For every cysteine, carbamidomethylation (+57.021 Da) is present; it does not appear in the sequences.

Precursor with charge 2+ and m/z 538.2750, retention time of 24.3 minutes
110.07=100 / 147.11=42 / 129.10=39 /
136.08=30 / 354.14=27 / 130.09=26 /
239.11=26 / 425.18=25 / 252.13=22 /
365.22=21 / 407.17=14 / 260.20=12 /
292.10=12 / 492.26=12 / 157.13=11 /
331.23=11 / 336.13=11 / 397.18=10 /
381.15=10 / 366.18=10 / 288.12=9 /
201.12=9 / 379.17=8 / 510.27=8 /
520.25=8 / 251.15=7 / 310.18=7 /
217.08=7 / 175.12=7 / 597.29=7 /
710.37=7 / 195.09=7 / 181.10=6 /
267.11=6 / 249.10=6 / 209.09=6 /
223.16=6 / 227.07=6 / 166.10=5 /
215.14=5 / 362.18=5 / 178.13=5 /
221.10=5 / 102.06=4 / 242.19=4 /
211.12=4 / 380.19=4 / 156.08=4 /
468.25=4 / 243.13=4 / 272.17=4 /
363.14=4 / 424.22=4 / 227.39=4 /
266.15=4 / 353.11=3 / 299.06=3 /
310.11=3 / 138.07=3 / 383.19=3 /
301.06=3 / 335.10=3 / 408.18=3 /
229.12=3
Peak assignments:
102.06,imm(E)
110.07,imm(H)
129.10,y1-H2O
130.09,y1-NH3
136.08,imm(Y)
147.11,y1
201.12,a2
229.12,b2
288.12,int ESA
310.18,y2
362.18,int EHL-H2O
366.18,b3
380.19,int EHL
424.22,y7++
468.25,y4
597.29,y5
710.37,y6
Proposed sequence: VEHLESAYK 99%
Precursor mass error: +0.8 ppm
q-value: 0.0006
From protein: Eukaryotic translation initiation factor 3 subunit E (eIF3e, O77410)
Neutral mass: 1074.535 Da

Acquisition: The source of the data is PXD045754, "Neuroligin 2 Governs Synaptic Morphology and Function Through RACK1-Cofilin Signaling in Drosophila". In terms of species, the sample is from Drosophila melanogaster. The study asks how Drosophila Neuroligin 2 (DNlg2) controls F-actin assembly at the neuromuscular junction. Mass spectrometry was used to find DNlg2-interacting proteins. One experiment used GFP-Trap pull-down of EGFP-tagged DNlg2 against a GFP-only control. The other used GST pull-downs of the extracellular and intracellular DNlg2 fragments incubated with adult fly head lysate. Sample details: extract: affinity pull-down. The protease used was trypsin. Mass spectrometer: Q Exactive. Fragmentation method: HCD.